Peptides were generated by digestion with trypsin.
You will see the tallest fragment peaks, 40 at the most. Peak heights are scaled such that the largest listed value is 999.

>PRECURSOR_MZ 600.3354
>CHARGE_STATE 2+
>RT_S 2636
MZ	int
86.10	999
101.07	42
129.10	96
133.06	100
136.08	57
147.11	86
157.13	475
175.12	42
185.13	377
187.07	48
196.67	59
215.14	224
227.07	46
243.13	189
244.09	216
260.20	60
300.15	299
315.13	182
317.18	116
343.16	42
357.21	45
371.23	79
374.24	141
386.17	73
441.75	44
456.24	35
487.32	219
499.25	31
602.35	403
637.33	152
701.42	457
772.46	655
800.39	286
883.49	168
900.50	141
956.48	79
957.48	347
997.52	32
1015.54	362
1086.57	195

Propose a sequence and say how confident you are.
LADQAVDLNLK, probability 0.99

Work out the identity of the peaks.
m/z 86.10: imm(L/I)
m/z 101.07: imm(Q)
m/z 129.10: y1-H2O
m/z 147.11: y1
m/z 157.13: a2
m/z 185.13: b2
m/z 187.07: int(AD)
m/z 244.09: int(DQ)
m/z 260.20: y2
m/z 300.15: b3
m/z 315.13: int(ADQ)
m/z 343.16: int(DLN)
m/z 357.21: y3-NH3
m/z 374.24: y3
m/z 386.17: int(ADQA)
m/z 441.75: y8-H2O^2
m/z 456.24: int(DLNL)
m/z 487.32: y4
m/z 499.25: b5
m/z 602.35: y5
m/z 701.42: y6
m/z 772.46: y7
m/z 883.49: y8-NH3
m/z 997.52: y9-H2O
m/z 1015.54: y9
m/z 1086.57: y10